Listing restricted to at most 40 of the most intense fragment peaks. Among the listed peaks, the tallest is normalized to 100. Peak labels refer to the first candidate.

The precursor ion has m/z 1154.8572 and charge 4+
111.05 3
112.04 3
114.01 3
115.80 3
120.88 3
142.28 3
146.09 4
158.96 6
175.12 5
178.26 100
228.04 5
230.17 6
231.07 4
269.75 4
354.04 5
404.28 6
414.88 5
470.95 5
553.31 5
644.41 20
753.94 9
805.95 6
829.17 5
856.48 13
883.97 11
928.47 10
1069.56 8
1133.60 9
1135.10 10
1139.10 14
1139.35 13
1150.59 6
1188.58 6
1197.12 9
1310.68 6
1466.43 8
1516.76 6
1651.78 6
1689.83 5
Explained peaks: 175.12: y1 +R, 644.41: y6, 856.48: y8 +PD, 753.94: y11²⁺ +MSK[TMTpro], 404.28: b1 +[TMTpro]-V, 928.47: b5, 883.97: b12²⁺, 1197.12: b17²⁺, 1310.68: b19²⁺ +VQ, 1516.76: y24-NH3²⁺, 1150.59: precursor-NH3⁴⁺
Leading candidate: [TMTpro]-VHEEEIRELQAQLQEQQVQVEM[Oxidation]DMSK[TMTpro]PDLTAALR - leaning; else [TMTpro]-VHEEEIRELQAQLQEQQVQVEMDM[Oxidation]SK[TMTpro]PDLTAALR - doubtful
The fragments leave the site open.
Source protein: Desmin (Des, P31001) | Organism: Mus musculus | Measured neutral mass: 4615.400 Da

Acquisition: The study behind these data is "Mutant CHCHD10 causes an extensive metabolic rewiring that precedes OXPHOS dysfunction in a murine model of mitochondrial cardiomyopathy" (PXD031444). Sampled organism(s): Mus musculus. The sample: material: heart. Proteins were subjected to digestion with trypsin. Recorded with HCD fragmentation (instrument: Orbitrap Fusion Lumos).